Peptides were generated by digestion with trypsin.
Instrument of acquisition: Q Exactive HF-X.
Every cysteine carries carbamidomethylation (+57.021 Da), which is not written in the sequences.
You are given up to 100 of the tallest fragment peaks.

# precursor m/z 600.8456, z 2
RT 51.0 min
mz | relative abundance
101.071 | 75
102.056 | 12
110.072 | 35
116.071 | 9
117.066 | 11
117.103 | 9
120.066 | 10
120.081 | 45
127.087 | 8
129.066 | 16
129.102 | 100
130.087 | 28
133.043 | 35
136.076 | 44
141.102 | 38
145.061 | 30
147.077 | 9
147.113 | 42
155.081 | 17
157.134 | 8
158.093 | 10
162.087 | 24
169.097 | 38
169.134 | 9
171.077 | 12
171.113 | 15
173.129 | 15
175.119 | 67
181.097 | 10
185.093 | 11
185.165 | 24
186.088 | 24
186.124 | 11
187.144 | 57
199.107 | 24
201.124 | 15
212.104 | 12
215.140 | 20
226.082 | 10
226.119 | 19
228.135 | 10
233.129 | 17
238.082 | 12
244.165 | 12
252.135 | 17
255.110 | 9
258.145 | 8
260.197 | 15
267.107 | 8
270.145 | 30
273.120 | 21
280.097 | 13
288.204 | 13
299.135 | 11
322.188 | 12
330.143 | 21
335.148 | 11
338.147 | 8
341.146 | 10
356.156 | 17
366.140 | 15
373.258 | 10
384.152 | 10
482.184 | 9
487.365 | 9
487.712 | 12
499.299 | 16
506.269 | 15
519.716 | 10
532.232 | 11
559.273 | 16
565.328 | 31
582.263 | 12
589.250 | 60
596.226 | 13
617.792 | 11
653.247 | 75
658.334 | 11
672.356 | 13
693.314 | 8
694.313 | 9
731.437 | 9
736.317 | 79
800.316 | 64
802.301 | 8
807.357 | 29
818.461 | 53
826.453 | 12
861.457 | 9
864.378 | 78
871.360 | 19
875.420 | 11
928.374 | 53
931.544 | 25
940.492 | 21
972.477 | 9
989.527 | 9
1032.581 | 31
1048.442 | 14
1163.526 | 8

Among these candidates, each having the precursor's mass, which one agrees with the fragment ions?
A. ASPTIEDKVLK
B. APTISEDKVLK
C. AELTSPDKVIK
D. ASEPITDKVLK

Option B, APTISEDKVLK. The number of matched b and y ions is 5 for A, 9 for B, 4 for C and 4 for D.

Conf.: 99%
Fragment ions: 129.102 is y1-H2O, 818.461 is y7, 147.113 is y1, 169.097 is b2, 141.102 is a2, 565.328 is y10^2, 270.145 is b3, 130.087 is y1-NH3, 931.544 is y8, 252.135 is b3-H2O, 260.197 is y2, 102.056 is imm E, 487.365 is y4, 731.437 is y6